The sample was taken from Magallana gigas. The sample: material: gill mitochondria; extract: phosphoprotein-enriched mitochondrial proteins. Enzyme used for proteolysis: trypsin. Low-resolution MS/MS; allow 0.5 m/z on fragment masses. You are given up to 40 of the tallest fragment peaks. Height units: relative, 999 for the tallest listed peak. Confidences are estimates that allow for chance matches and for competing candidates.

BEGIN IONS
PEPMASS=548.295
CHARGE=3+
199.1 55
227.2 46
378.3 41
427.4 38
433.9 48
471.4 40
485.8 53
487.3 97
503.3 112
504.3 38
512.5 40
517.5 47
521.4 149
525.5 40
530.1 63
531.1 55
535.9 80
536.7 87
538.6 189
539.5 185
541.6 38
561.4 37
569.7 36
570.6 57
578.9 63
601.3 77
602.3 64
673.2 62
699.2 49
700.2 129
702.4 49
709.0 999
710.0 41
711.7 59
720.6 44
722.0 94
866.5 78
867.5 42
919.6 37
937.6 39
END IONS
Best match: LISQKEELTNPADGK
Confidence: very strong, 99%
Other candidates: nothing close
Formula: C70H119N19O26
Share of listed intensity explained: 42%
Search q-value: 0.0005
Residues whose order the peaks leave open: S3-L8, T9-N10, P11-D13, G14-K15
Ions assigned: 487.3 y5; 702.4 y7; 709.0 y13²⁺; 227.2 b2; 471.4 b8²⁺; 578.9 b10²⁺; 720.6 b13²⁺; 700.2 y13-H2O²⁺; 199.1 a2